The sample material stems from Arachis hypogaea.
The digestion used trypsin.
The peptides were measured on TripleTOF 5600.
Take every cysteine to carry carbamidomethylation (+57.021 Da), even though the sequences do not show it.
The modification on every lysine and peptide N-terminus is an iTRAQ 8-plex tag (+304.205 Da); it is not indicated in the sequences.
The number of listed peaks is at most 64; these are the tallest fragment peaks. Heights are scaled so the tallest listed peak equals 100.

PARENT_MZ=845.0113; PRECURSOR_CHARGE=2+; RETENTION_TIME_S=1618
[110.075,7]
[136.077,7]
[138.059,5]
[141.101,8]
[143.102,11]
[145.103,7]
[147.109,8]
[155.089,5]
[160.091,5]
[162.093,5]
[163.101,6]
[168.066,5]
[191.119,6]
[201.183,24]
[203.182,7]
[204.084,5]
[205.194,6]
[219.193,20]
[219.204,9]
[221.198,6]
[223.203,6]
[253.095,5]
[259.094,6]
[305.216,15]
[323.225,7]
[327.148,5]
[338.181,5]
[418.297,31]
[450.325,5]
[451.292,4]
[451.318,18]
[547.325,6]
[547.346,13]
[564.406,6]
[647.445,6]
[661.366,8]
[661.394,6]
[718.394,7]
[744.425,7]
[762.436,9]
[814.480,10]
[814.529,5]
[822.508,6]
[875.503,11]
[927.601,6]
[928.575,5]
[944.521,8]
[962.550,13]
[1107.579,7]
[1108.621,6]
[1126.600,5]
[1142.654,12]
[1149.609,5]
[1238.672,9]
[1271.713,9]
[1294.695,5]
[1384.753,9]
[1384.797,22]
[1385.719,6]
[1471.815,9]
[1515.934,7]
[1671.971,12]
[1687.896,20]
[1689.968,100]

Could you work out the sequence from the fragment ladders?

From precursor m/z 845.0113 and charge 2+, the neutral mass comes to 1688.008 Da.

y ladder, read from the C-terminal end, beginning with water plus a proton (19.018):
y1 451.318: +432.300 = K(+304.21)
y2 564.406: +113.088 = L/I
y? 1271.713: +707.307 = residues left unassigned
Taking the last y ion from MH+ leaves 417.30 = L/I with the terminal +304.21

b ions read from the N-terminal end; the starting point is a proton (1.007):
b1 418.297: +417.290 = L/I with the terminal +304.21
b2 547.346: +129.049 = E
b3 661.394: +114.048 = N
b4 762.436: +101.042 = T
b5 875.503: +113.067 = L/I
b6 962.550: +87.047 = S
Beyond the last b ion, up to the whole peptide (MH+, less water): 708.45 = residues left unassigned

Given the precursor mass, the b ion at 962.550 and the y ion at 564.406 break bonds that are 163.07 apart: Y

The matched peptide reads LENTISYIK and has a calculated mass of 1687.997 Da. The steps do not tell L from I, so the letters chosen there are not shown by the ladders.

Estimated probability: 0.99
Labelled peaks:
136.077: immonium Y
418.297: b(1)
451.318: y(1)
547.346: b(2)
564.406: y(2)
661.394: b(3)
744.425: b(4)-H2O
762.436: b(4)
875.503: b(5)
944.521: b(6)-H2O
962.550: b(6)
1107.579: b(7)-H2O
1142.654: y(7)
1238.672: b(8)
1271.713: y(8)